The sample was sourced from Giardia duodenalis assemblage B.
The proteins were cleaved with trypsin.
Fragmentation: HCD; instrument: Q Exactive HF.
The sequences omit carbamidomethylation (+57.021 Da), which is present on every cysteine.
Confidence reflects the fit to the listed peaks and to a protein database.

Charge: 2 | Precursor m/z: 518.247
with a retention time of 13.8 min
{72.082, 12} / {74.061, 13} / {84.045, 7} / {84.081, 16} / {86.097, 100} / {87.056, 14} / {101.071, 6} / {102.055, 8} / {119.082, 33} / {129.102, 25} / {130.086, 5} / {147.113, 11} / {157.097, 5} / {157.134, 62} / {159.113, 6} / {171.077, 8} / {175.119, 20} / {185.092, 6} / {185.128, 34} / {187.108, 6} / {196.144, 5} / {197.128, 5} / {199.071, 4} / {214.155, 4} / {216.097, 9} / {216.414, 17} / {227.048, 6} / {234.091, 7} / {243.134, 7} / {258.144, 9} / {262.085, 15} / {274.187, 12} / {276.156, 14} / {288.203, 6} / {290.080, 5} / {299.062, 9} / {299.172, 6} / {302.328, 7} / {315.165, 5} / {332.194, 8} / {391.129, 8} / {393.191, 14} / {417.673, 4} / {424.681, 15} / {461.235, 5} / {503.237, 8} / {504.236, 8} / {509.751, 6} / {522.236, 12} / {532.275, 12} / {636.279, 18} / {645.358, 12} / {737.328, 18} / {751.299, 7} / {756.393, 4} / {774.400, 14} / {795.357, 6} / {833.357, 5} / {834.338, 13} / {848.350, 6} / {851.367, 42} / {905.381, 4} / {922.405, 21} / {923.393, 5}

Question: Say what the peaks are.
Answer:
74.061: imm(T)
84.045: imm(E-18)
86.097: imm(L/I)
87.056: imm(N)
102.055: imm(E)
157.134: a2
175.119: y1
185.128: b2
216.097: internal NT
299.172: b3
393.191: y3
417.673: y7-17^2
522.236: y4
636.279: y5
737.328: y6
833.357: y7-18
834.338: y7-17
851.367: y7
905.381: y8-17
922.405: y8

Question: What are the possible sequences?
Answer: LANTNESMR, probability 99%

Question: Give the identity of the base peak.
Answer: m/z 86.097 = imm(L/I); the immonium ion of leucine or isoleucine.

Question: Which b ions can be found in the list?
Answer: b2 and b3.

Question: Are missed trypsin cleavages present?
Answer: The peptide contains none.